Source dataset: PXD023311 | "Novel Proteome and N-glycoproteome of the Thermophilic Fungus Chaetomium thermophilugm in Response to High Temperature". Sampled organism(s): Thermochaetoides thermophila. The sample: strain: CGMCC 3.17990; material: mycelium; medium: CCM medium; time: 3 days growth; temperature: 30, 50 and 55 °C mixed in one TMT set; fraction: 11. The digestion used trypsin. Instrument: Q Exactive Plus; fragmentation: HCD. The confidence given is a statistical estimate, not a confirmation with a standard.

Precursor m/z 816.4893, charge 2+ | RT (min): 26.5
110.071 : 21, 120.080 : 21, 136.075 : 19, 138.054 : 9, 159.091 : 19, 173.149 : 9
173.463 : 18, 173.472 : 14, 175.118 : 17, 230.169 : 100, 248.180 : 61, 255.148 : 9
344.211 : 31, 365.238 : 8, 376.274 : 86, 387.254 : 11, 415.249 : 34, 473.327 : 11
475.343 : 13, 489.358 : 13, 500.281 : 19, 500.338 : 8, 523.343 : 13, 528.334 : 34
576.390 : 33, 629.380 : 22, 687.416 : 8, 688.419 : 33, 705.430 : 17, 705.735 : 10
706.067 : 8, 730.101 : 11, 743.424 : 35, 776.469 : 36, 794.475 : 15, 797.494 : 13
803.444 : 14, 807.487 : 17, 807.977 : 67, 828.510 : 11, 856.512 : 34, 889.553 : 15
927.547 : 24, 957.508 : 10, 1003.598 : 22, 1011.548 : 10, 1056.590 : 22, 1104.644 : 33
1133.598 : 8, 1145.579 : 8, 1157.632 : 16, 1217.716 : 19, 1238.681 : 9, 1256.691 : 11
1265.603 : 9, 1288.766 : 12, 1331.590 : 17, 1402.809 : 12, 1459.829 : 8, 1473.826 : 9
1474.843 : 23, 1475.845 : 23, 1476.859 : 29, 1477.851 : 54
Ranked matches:
* (tmt)-NALTNLAETVK(tmt) (firm, 99%)
Modifications: a TMT 6/10/11-plex tag on the N-terminus and a TMT 6/10/11-plex tag on K11; Error: -1.2 ppm; Intensity explained: 56%; Cleavages seen: 10 of 10; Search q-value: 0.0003; From protein: UTP--glucose-1-phosphate uridylyltransferase (CTHT_0053750, G0SBJ0); Taxon: Chaetomium thermophilum; Observed mass: 1630.964 Da; Order taken from the database: none
Explained peaks:
cleaved tag: 230.169
b1: 344.211
y1: 376.274
a2: 387.254
b2: 415.249
y2: 475.343
a3: 500.338
b3: 528.334
y3: 576.390
b4: 629.380
y4-H2O: 687.416
y4: 705.430
b5: 743.424
y5: 776.469
parent-H2O 2+: 807.487
parent-NH3 2+: 807.977
a6: 828.510
b6: 856.512
y6: 889.553
b7: 927.547
y7: 1003.598
b8: 1056.590
y8: 1104.644
b9: 1157.632
y9: 1217.716
b10-H2O: 1238.681
b10: 1256.691
y10: 1288.766